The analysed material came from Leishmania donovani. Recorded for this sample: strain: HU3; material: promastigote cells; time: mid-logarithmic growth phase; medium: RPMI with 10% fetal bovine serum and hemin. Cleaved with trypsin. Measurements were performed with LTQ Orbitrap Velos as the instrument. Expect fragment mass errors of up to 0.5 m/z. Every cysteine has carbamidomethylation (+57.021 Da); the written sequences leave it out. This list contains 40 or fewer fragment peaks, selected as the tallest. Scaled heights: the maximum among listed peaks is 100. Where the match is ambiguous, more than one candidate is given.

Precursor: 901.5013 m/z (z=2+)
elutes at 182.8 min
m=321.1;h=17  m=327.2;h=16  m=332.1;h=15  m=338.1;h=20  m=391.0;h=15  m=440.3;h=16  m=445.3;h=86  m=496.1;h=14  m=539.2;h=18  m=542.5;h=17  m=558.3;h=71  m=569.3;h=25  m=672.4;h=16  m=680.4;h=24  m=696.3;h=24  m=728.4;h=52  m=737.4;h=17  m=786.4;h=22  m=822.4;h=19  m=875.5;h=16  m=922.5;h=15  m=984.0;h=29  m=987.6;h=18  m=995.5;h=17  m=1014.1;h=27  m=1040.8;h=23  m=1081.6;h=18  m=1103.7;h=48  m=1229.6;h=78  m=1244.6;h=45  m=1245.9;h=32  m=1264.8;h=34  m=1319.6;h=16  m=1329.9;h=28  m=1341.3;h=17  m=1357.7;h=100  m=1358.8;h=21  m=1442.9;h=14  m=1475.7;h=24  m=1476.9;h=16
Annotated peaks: 327.2 [b4], 440.3 [b5], 445.3 [y4], 539.2 [b6], 558.3 [y5], 728.4 [y7], 875.5 [y8], 1103.7 [y10], 1244.6 [b12], 1357.7 [b13], 1358.8 [b13 isotope], 1475.7 [y13], 1476.9 [y13 isotope]
Leading candidate: AGVVLVCDIFGLLPNSK
Conf.: firm
PTMs: only the fixed ones
Molecular formula: C82H136N20O23S
Calculated monoisotopic mass: 1800.9808 Da
Cleavages seen: 8 of 16
Measured neutral mass: 1800.988 Da